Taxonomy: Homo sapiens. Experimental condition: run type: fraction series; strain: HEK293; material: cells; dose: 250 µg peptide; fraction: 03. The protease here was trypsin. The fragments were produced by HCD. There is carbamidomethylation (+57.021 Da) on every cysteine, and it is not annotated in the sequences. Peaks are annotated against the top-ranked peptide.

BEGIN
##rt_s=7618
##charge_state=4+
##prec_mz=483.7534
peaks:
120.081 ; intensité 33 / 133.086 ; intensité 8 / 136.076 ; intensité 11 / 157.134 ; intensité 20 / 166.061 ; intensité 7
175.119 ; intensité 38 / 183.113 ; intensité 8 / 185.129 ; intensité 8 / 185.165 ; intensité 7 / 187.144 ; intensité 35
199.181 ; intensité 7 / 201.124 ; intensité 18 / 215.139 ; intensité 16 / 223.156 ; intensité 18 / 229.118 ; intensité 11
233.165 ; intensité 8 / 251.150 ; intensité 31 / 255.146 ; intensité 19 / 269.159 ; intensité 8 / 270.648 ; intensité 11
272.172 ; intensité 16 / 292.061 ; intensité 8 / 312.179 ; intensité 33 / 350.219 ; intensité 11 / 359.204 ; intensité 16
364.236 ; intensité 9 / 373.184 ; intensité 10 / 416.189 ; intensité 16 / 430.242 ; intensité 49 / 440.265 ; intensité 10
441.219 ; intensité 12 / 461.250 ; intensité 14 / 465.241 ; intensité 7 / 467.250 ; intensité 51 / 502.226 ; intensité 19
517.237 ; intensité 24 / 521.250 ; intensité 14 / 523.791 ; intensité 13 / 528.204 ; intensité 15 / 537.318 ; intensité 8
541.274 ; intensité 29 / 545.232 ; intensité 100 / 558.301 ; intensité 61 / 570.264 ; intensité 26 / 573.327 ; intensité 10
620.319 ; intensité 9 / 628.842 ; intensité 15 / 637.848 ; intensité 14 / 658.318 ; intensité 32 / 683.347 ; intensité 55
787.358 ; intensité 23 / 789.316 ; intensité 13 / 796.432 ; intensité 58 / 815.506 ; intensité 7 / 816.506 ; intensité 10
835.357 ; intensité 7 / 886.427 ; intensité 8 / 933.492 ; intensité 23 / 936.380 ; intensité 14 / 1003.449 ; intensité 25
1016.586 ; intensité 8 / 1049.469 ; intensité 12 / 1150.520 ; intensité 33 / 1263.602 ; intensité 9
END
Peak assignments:
175.119  y1
201.124  EV-CO internal
223.156  IH-CO internal
229.118  EV internal
251.150  IH internal
312.179  y2
350.219  VIH internal
364.236  IHL internal
416.189  b3
441.219  y3
467.250  y7++
517.237  a4
523.791  y8++
528.204  b4-NH3
545.232  b4
570.264  y4
573.327  y9++
628.842  y10-H2O++
637.848  y10++
658.318  b5
683.347  y5
787.358  b6
796.432  y6
886.427  b7
933.492  y7
Sequences that fit: {"[Carbamyl]-TRDELEVIHLIEEHR": "99%"}
PTMs: carbamylation on the N-terminus | Chemical formula: C82H134N26O28 | Calculated monoisotopic mass: 1930.9861 Da | Bonds covered: 12 of 14 | Protein: RNA-binding protein RO60 (RO60, P10155) | Organism: Homo sapiens | Precursor neutral mass: 1930.984 Da